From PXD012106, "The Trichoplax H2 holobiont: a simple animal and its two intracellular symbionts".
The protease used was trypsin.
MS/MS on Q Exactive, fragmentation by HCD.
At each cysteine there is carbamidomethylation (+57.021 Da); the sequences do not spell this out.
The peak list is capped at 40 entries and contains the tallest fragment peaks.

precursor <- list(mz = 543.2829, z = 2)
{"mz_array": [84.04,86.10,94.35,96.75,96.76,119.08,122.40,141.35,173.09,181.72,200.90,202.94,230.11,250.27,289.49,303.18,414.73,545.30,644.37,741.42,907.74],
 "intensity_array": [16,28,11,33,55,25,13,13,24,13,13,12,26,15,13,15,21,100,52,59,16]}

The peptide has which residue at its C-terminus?
Arginine [R].

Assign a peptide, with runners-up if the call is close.
TQDPVEQLR
How sure: 0.99

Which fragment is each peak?
545.30 -> y4 | 644.37 -> y5 +V | 741.42 -> y6 +P | 230.11 -> b2 +TQ | 84.04 -> Imm-E-H2O | 86.10 -> Imm-L/I

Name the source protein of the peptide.
EF-hand domain-containing protein (TRIADDRAFT_28500, B3S3S6, Trichoplax adhaerens), residues 22 to 30.